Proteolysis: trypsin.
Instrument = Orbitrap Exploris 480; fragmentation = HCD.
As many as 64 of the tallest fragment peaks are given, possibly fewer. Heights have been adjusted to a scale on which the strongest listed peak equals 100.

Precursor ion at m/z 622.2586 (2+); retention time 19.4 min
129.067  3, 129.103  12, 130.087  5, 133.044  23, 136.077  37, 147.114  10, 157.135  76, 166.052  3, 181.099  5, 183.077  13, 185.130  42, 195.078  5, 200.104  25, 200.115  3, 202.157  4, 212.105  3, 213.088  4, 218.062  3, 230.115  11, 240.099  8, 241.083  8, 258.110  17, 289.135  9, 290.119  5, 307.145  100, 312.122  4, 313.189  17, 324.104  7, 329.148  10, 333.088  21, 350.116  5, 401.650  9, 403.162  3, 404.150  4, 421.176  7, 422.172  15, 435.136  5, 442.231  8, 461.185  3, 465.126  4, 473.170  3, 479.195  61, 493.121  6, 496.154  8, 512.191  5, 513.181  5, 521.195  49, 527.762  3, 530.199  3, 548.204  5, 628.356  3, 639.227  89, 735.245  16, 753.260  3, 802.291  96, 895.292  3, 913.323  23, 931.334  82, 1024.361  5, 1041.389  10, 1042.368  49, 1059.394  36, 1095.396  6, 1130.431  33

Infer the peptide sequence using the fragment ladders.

Precursor m/z 622.2586, charge 2+, neutral mass 1242.503 Da.

Start at 19.018 (water plus a proton) and follow the y series from the C-terminus:
y1 147.114: +128.096 = K
y2 307.145: +160.031 = C(+57.02)
y3 422.172: +115.027 = D
y4 479.195: +57.023 = G
y5 639.227: +160.032 = C(+57.02)
y6 802.291: +163.064 = Y
y7 931.334: +129.043 = E
y8 1059.394: +128.060 = Q
y9 1130.431: +71.037 = A
MH+ minus the last y ion: 113.08 = L/I

b series (read from the N-terminus; start 1.007, a proton):
b2 185.130: +184.123 = a mass that would fit A + L/I
b3 313.189: +128.059 = Q
b4 442.231: +129.042 = E

Result: LAQEYC[Carbamidomethyl]GDC[Carbamidomethyl]K, 1242.501 Da (calculated). Telling L from I takes more than these masses.

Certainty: almost certain
Fragment matches:
307.145 y2
802.291 y6
639.227 y5
931.334 y7
157.135 a2
479.195 y4
1042.368 y8-NH3
521.195 y8-H2O 2+
185.130 b2
136.077 Imm-Y
1059.394 y8
1130.431 y9
200.104 int AQ
133.044 Imm-C(cam)
913.323 y7-H2O
333.088 int C[Carbamidomethyl]GD
313.189 b3
258.110 int QE
422.172 y3
129.103 y1-H2O
230.115 int QE-CO
147.114 y1
329.148 int AQE
1041.389 y8-H2O
289.135 y2-H2O
401.650 y6 2+
240.099 int QE-H2O
442.231 b4
496.154 int YC[Carbamidomethyl]GD
421.176 int QEY
324.104 int YC[Carbamidomethyl]
493.121 int C[Carbamidomethyl]GDC[Carbamidomethyl]
130.087 y1-NH3
290.119 y2-NH3
530.199 y8 2+
461.185 y4-H2O
403.162 int QEY-H2O
218.062 int C[Carbamidomethyl]G